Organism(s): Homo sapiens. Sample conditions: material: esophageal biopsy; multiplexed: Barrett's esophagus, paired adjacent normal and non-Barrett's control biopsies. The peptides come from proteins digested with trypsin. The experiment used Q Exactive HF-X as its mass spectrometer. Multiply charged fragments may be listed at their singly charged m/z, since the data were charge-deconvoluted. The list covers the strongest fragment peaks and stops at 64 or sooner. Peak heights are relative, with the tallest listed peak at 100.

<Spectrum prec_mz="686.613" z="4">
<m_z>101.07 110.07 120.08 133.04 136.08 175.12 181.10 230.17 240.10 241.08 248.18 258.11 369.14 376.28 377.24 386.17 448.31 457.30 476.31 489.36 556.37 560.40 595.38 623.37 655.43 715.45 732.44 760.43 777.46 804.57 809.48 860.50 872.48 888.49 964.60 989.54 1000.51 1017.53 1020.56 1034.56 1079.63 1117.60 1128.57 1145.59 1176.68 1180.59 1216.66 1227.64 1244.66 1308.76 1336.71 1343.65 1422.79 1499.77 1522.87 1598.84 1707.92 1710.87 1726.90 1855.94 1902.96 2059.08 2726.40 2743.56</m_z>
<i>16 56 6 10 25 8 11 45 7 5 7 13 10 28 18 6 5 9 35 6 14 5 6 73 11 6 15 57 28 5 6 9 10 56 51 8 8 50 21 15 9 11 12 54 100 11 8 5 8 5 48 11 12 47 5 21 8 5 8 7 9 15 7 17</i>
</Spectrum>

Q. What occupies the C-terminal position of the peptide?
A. Residue: lysine (K).

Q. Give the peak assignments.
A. 376.28 y1+ | 804.57 y3+ | 964.60 y4+ | 1079.63 y5+ | 1176.68 y6+ | 1336.71 y7+ | 1499.77 y8+ | 1598.84 y9+ | 1726.90 y10+ | 1855.94 y11+ | 377.24 b1+ | 476.31 b2+ | 623.37 b3+ | 760.43 b4+ | 888.49 b5+ | 1017.53 b6+ | 1145.59 b7+ | 1244.66 b8+ | 1000.51 b6-NH3+ | 1128.57 b7-NH3+ | 1227.64 b8-NH3+ | 448.31 a2+ | 595.38 a3+ | 732.44 a4+ | 860.50 a5+ | 989.54 a6+ | 1117.60 a7+ | 1216.66 a8+ | 240.10 int(QE-H2O) | 258.11 int(QE) | 386.17 int(QEQ) | 101.07 imm Q | 110.07 imm H | 120.08 imm F | 133.04 imm C(cam) | 136.08 imm Y | 230.17 whole tag

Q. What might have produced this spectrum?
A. (tmt)-FVFHQEQVYC(cam)PDC(cam)AK(tmt)K(tmt), confident

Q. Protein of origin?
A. Isoform 1 of Four and a half LIM domains protein 1 (FHL1, Q13642-1), residues 264 to 279 (other genes whose proteins hold it: 2).